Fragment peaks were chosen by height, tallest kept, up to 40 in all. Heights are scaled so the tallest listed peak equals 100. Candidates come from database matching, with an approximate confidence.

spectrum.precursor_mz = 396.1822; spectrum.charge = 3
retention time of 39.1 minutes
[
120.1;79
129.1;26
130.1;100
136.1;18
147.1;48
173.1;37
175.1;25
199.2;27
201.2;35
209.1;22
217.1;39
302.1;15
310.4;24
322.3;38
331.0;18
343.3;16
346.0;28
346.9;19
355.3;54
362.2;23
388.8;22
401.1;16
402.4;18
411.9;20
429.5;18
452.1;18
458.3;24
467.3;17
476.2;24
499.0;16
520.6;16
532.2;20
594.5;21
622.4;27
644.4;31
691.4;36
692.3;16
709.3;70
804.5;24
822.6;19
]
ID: AEFHHSIMSQ
Match probability: 95%
PTMs: none; Calculated mass: 1185.5237 Da; Mass error: +0.9 ppm; Share of listed intensity explained: 37%; Cleavages seen: 5 of 9; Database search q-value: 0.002; Organism: Homo sapiens; Precursor neutral mass: 1185.525 Da; Cleavage: one end was not made by the enzyme
Identified fragments: imm F (120.1); y1-H2O (129.1); y1 (147.1); a2 (173.1); b2 (201.2); b6^2 (355.3); b7^2 (411.9); b4-H2O (467.3); b5 (622.4); b6 (709.3); b7 (822.6)

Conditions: The sample was taken from Homo sapiens. Recorded for this sample: material: neuron-derived exosomes from blood plasma; clinical group: Parkinson disease; extract: L1CAM immunocapture, S-trap tryptic digest. The proteins were cleaved with trypsin. Peptides were fragmented with HCD and the spectra were recorded on Orbitrap Fusion. Fragments were measured at unit resolution, so match them within 0.5 m/z.